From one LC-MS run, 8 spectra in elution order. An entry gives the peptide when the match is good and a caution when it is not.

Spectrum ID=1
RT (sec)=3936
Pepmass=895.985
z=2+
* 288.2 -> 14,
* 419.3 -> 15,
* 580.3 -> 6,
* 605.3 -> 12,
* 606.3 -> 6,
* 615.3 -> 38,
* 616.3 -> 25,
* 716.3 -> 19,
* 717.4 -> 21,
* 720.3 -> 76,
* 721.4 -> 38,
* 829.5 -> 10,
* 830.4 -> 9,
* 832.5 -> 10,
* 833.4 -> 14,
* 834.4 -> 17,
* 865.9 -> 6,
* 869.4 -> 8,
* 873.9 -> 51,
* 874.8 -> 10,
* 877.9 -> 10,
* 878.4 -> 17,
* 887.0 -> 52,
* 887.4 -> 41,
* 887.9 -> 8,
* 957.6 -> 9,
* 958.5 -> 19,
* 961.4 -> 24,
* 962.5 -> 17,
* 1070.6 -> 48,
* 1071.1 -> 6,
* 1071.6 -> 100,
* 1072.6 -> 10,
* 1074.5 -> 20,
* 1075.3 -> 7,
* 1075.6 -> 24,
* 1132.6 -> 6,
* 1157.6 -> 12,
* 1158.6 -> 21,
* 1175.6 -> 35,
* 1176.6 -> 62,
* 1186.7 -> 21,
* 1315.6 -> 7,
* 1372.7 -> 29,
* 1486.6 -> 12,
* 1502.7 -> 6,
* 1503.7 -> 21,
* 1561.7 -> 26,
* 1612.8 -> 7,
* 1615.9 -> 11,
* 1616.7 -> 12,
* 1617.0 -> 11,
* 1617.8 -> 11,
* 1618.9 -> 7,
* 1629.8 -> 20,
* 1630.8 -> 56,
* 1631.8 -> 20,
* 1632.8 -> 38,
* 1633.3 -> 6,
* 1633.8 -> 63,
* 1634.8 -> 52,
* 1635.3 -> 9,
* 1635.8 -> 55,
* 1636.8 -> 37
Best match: [TMTpro]-NGEDLQLTPTELR selected as M+1
Estimated probability: 90%
Lower-ranked matches: [TMTpro]-NGEDLQ[Deamidated]LTPTELR, 10%
Modified residues: a TMTpro tag on the N-terminus | Cleavages seen: 9 of 12 | Order not fixed by the main ion series: G2-E3, P9-E11
Peak annotations, taking the likeliest candidate:
y2: 288.2
b1: 419.3
b3: 605.3
b3 13C: 606.3
y5: 615.3
y6: 716.3
b4: 720.3
b4 13C: 721.4
y7: 829.5
b5: 833.4
prec-NH3^2+: 887.4
y8: 957.6
b6: 961.4
b6 13C: 962.5
y9: 1070.6
b7: 1074.5
b8-H2O: 1157.6
b8-NH3: 1158.6
b8: 1175.6
b11: 1502.7
b12: 1615.9
b12 13C: 1616.7

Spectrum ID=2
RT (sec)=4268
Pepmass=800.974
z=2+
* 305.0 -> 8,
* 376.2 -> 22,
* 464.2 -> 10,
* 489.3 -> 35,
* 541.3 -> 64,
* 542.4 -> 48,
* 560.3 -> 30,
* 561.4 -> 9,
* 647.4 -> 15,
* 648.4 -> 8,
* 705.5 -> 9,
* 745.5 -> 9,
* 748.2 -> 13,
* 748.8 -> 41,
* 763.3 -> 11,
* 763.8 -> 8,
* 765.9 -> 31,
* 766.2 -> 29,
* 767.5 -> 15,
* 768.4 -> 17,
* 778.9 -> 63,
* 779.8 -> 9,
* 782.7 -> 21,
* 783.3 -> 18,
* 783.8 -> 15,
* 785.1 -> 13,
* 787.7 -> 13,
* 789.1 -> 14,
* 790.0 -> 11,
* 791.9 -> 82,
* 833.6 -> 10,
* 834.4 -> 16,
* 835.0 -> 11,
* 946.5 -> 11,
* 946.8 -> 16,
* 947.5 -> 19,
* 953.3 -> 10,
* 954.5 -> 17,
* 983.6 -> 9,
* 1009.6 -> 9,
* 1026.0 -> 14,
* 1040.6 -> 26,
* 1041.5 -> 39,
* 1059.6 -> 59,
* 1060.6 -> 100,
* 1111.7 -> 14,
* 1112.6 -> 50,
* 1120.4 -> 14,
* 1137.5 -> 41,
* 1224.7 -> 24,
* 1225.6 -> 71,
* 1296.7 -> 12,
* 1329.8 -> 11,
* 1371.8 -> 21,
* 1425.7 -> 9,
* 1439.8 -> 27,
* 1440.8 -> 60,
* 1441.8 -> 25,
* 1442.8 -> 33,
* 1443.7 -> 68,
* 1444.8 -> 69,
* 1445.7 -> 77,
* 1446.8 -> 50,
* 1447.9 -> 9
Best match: [TMTpro]-ALASGELIPATPR selected as M+1
Estimated probability: 99%
Modified residues: a TMTpro tag on the N-terminus | Cleavages seen: 8 of 12 | Protein match: NTP pyrophosphohydrolase including oxidative damage repair enzyme (KY5_4336, A0A291QCZ6) | Order not fixed by the main ion series: G5-E6, P9-P12
Peak annotations:
b1: 376.2
b2: 489.3
y5: 541.3
b3: 560.3
b3 13C: 561.4
b4: 647.4
y7: 767.5
prec-H2O^2+: 791.9
b6: 833.6
b7: 946.5
y10: 1040.6
b8: 1059.6
y11: 1111.7
y12: 1224.7
b12: 1425.7

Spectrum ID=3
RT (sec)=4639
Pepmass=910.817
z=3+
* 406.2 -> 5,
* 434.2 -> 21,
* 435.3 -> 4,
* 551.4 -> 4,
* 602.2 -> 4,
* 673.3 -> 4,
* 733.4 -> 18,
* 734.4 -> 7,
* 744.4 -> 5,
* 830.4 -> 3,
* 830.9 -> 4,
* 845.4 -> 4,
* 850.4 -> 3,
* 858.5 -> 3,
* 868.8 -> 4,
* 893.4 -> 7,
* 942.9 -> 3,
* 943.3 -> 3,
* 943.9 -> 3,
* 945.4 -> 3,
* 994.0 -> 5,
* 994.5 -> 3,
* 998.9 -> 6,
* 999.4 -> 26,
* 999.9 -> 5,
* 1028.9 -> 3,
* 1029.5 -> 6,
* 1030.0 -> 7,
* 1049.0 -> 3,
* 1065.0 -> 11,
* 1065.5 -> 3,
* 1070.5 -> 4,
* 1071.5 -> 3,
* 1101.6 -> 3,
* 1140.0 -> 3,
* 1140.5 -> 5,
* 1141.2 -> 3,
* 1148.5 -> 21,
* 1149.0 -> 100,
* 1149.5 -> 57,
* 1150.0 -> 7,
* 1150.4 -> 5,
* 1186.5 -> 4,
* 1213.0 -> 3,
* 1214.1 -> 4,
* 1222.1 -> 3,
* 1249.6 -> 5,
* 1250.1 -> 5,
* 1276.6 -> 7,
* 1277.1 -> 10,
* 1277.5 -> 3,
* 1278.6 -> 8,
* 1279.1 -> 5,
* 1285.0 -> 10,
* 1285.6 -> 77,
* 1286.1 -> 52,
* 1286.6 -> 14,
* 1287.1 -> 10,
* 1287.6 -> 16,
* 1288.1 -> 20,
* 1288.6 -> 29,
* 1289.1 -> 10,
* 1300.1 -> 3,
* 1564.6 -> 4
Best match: [TMTpro]-EPAAATGPAPAFGGERPDVFQALR selected as M+1
Estimated probability: 99%
Modified residues: a TMTpro tag on the N-terminus | Cleavages seen: 11 of 23 | Protein match: Uncharacterized protein (KY5_0715, A0A291Q2H9) | Order not fixed by the main ion series: P2-A3, G7-P8, P10-G13, G14-E15, P17-D18, V19-R24
Peak annotations:
a1: 406.2
b1: 434.2
b1 13C: 435.3
y9^2+: 551.4
b3: 602.2
b4: 673.3
y6: 733.4
y6 13C: 734.4
b5: 744.4
b6: 845.4
y18^2+: 942.9
y8: 945.4
b18^2+: 998.9
b8: 999.4
y20^2+: 1028.9
y21^2+: 1065.0
b9: 1070.5
b9 13C: 1071.5
y9: 1101.6
y23^2+: 1149.0
b10-H2O: 1149.5
y11: 1287.6

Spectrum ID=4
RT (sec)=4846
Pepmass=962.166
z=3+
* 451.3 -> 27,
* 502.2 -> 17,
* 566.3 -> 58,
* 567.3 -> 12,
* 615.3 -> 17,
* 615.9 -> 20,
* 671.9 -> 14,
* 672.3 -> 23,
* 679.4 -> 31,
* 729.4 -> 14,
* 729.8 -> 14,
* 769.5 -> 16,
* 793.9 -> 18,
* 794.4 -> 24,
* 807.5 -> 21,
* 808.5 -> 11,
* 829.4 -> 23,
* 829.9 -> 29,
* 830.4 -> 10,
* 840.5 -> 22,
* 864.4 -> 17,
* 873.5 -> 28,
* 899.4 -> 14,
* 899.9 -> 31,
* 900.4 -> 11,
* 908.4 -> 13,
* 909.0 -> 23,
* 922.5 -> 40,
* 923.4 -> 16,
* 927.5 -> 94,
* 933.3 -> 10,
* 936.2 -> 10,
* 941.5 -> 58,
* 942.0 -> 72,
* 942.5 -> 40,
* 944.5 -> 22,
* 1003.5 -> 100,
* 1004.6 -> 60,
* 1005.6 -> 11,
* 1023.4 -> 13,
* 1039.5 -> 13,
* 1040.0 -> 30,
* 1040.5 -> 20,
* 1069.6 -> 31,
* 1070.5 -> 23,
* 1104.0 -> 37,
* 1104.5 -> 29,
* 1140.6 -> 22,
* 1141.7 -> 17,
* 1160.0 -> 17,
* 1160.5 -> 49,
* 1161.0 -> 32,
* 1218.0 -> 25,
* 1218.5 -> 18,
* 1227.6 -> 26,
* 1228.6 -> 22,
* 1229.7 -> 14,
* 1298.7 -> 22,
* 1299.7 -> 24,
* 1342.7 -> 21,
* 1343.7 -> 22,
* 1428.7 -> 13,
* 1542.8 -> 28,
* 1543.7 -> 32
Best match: [TMTpro]-VLHDAYPELN[Deamidated]EASAFDQIDK[TMTpro]
Estimated probability: 95%
Modified residues: a TMTpro tag on the N-terminus, deamidation on N10 and a TMTpro tag on K20 | Cleavages seen: 15 of 19 | Protein match: Elongation factor Tu (tuf, A0A291QDM5) | Order not fixed by the main ion series: V1-D4, P7-E8
Peak annotations:
y1: 451.3
b6^2+: 502.2
y2: 566.3
y2 13C: 567.3
b8^2+: 615.3
b9^2+: 672.3
y3: 679.4
b10^2+: 729.4
b4: 769.5
b11^2+: 794.4
y4: 807.5
y4 13C: 808.5
b12^2+: 829.9
b5: 840.5
b14^2+: 908.4
y5: 922.5
y5 13C: 923.4
y14^2+: 941.5
b6: 1003.5
b6 13C: 1004.6
y15^2+: 1023.4
b16^2+: 1040.0
y6: 1069.6
y6 13C: 1070.5
b17^2+: 1104.0
y7: 1140.6
y7 13C: 1141.7
b18^2+: 1160.5
y8: 1227.6
y8 13C: 1228.6
y9: 1298.7
b9: 1342.7
b9 13C: 1343.7
y11: 1542.8
y11 13C: 1543.7

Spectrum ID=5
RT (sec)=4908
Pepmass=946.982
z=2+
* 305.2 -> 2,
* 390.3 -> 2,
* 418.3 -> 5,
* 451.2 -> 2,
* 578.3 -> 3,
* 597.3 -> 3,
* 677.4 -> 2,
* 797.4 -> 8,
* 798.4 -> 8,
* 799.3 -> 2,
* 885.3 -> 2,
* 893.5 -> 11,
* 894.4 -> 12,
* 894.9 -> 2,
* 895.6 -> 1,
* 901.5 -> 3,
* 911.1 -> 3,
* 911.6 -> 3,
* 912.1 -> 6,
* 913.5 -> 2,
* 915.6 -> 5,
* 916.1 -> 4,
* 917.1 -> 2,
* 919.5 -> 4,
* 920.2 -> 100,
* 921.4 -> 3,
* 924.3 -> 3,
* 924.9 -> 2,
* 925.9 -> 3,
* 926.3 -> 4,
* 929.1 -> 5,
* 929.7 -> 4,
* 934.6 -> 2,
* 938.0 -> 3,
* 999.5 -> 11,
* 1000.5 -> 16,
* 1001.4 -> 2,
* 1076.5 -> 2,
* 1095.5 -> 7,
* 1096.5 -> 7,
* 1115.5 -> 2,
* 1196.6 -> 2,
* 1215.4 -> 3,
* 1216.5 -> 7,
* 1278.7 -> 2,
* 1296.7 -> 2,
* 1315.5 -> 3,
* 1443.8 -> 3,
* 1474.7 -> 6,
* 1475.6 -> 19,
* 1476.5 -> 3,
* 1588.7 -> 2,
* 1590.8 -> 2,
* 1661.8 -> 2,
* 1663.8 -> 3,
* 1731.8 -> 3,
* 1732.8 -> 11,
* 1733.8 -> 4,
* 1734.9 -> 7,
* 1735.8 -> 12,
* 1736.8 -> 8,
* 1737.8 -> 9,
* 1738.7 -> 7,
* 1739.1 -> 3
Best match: [TMTpro]-IC[Carbamidomethyl]VTDSDTVFFAGR selected as M+1
Estimated probability: 99%
Modified residues: a TMTpro tag on the N-terminus and carbamidomethylation on C2 | Cleavages seen: 7 of 13 | Protein match: Uncharacterized protein (KY5_6373, A0A291QI48) | Order not fixed by the main ion series: T4-D5, S6-D7, F10-R14
Peak annotations:
a1: 390.3
b1: 418.3
b2: 578.3
y5: 597.3
b3: 677.4
y7: 797.4
b5: 893.5
y8-H2O: 894.4
y9: 999.5
b7: 1095.5
b8: 1196.6
y11: 1215.4
y12-H2O: 1296.7
y13: 1474.7

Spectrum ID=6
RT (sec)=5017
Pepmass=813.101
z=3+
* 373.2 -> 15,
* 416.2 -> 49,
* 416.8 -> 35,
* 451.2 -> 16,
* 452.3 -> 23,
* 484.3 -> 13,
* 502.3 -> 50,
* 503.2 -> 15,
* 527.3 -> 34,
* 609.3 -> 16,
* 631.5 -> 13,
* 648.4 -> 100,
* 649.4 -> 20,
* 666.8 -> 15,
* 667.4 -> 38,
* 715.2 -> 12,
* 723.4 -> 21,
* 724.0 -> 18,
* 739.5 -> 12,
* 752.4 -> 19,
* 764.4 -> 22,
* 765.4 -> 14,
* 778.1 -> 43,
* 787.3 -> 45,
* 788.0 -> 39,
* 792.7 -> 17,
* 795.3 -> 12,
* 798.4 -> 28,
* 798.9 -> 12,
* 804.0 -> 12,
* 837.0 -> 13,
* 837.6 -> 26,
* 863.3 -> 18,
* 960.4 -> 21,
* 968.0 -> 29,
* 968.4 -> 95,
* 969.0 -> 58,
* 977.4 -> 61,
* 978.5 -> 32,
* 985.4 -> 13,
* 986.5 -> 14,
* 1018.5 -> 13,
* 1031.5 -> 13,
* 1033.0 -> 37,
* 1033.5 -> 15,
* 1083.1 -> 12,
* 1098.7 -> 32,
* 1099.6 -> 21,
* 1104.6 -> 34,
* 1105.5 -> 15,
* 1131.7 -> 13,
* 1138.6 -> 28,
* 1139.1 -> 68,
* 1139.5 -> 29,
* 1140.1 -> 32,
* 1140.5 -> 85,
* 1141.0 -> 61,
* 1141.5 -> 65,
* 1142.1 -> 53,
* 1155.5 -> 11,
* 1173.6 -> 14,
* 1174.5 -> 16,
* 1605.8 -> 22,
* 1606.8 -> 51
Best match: [TMTpro]-AALRDPGAFEIQVFDETPR selected as M+1
Estimated probability: 99%
Modified residues: a TMTpro tag on the N-terminus | Cleavages seen: 10 of 18 | Protein match: Uncharacterized protein (KY5_6314, A0A291QIC2) | Order not fixed by the main ion series: A1-D5, P6-G7, A8-E10, F14-D15
Peak annotations:
y3: 373.2
b5^2+: 416.2
y4: 502.3
y4 13C: 503.2
b10^2+: 667.4
b11^2+: 723.4
y6: 764.4
y6 13C: 765.4
b12^2+: 787.3
b13^2+: 837.0
y7: 863.3
b15^2+: 968.4
b7: 985.4
y17-H2O^2+: 986.5
b16^2+: 1033.0
b17^2+: 1083.1
y9: 1104.6
y9 13C: 1105.5
b18^2+: 1131.7
y14: 1605.8

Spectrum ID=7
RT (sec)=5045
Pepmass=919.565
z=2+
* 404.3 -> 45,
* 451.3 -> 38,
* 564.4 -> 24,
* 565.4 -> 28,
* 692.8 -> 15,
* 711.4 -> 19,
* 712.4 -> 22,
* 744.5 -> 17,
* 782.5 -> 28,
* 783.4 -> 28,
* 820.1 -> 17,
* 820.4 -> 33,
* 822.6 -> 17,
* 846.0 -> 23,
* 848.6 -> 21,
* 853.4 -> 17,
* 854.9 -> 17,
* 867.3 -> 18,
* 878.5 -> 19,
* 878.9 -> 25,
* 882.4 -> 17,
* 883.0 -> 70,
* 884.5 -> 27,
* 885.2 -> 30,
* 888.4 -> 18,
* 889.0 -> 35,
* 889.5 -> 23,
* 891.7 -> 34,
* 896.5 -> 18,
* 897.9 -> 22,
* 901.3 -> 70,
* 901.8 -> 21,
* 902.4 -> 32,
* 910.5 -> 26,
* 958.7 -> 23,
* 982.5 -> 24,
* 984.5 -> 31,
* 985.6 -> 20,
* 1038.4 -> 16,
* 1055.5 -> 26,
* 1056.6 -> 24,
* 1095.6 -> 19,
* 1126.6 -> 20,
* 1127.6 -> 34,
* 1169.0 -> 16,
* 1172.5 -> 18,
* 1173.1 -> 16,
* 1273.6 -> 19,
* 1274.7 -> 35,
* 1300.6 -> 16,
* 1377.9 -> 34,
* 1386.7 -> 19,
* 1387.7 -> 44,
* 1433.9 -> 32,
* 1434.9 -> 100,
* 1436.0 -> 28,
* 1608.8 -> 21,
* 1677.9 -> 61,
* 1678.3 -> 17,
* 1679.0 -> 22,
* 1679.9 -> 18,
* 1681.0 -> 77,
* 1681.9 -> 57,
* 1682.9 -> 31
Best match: [TMTpro]-VGPGQLQAAFLK[TMTpro] selected as M+1
Estimated probability: 50%
Lower-ranked matches: [TMTpro]-VGPGQLQ[Deamidated]AAFLK[TMTpro], 30%
Peak annotations, taking the likeliest candidate:
b1: 404.3
y1: 451.3
y2: 564.4
y3: 711.4
y4: 782.5
b7: 984.5
b7 13C: 985.6
b8: 1055.5
b9: 1126.6
b10: 1273.6
b11: 1386.7
y11: 1433.9

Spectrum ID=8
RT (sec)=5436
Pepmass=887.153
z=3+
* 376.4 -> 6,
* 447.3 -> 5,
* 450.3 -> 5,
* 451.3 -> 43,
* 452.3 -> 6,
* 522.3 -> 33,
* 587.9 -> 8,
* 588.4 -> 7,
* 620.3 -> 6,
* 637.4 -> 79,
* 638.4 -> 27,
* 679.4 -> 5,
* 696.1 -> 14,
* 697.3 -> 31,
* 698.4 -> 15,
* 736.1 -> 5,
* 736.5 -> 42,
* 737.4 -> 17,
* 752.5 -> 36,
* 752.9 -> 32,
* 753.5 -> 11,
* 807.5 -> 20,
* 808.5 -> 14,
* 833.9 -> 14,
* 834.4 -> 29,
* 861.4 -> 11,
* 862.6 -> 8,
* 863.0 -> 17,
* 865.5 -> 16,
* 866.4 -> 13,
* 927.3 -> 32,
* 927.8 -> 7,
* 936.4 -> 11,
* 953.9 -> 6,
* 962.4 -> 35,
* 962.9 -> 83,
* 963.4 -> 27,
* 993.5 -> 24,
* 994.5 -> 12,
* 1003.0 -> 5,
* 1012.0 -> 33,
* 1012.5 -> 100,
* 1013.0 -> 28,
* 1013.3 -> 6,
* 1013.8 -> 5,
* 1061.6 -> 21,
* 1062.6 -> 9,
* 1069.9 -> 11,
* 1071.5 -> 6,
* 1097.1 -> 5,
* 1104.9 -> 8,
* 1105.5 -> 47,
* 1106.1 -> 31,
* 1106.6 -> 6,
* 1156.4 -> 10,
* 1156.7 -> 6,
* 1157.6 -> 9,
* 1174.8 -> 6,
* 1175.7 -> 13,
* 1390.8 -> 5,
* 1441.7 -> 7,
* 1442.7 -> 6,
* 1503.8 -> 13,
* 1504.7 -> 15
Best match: [TMTpro]-AASYPAPVITDIYGEAVDAK[TMTpro]
Estimated probability: 99%
Modified residues: a TMTpro tag on the N-terminus and a TMTpro tag on K20 | Cleavages seen: 15 of 19 | Protein match: Uncharacterized protein (KY5_6405c, A0A291QIZ3) | Order not fixed by the main ion series: S3-Y4, P5-A6, P7-V8, T10-D11
Peak annotations:
b1: 376.4
b2: 447.3
y1: 451.3
y1 13C: 452.3
y2: 522.3
b9^2+: 587.9
y3-NH3: 620.3
y3: 637.4
b4-H2O: 679.4
b11^2+: 696.1
b4: 697.3
b4 13C: 698.4
y4: 736.5
y4 13C: 737.4
b12^2+: 752.5
y5: 807.5
b13^2+: 834.4
b6: 865.5
b15^2+: 927.3
y6: 936.4
b16^2+: 962.9
y7: 993.5
y7 13C: 994.5
b17-H2O^2+: 1003.0
b17^2+: 1012.5
b8: 1061.6
b8 13C: 1062.6
b18^2+: 1069.9
b19^2+: 1105.5
b9: 1174.8
b11: 1390.8
b12: 1503.8
b12 13C: 1504.7

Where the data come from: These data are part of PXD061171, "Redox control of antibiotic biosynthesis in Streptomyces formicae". Derived from Streptomyces formicae. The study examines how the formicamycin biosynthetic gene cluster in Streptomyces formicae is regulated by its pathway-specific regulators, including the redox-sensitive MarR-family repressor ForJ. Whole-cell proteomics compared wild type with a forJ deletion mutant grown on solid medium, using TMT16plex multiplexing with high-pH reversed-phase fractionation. Recorded for this sample: material: whole-cell biomass; medium: SFM agar; time: 5 days growth. The digestion used trypsin. MS2 spectra: CID, acquired on Orbitrap Eclipse. Fragment masses are of low resolution, good to about 0.5 m/z.